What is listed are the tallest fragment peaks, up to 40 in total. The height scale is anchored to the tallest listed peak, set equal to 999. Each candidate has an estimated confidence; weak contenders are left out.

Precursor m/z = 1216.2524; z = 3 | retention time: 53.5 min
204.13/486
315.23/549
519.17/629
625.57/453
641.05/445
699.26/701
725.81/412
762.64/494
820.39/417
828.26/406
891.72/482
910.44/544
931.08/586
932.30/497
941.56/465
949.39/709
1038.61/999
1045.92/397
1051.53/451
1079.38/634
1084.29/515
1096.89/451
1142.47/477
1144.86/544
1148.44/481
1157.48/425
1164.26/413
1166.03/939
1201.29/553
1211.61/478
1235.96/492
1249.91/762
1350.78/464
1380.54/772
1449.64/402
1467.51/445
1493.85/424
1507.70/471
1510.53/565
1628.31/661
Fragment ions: 204.13 [y2] | 519.17 [y5] | 820.39 [y8] | 949.39 [y9] | 1380.54 [y13] | 1467.51 [y14] | 1164.26 [y22 2+] | 699.26 [b7] | 910.44 [b9] | 1038.61 [b10] | 625.57 [b12 2+] | 1449.64 [b14] | 725.81 [b14 2+] | 891.72 [b17 2+]
Matches:
- LIAASSRPNQPNAEGQFVVLSSSQSEESDVGEEGK	probable, 90%
PTMs: none; Molecular formula: C152H244N44O60; Precursor error: -1.1 ppm; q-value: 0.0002; Source protein: DCC-interacting protein 13-alpha (appl1.L, Q6P9I3); Observed mass: 3645.735 Da; Order not shown by the fragments: L1-R7, P8-N9, P11-N12, G15-F17, V18-S21, S23-E26, S28-V30, G31-E33, G34-K35

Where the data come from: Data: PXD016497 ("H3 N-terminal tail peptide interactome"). Organism of origin: Xenopus laevis. Experimental condition: material: egg extract; extract: biotinylated H3.3 N-terminal tail peptide pull-down, streptavidin beads. Proteins were cut into peptides with trypsin. The instrument in this experiment was Orbitrap Fusion; ions were fragmented by HCD. Fragment m/z values are accurate only to about 0.5.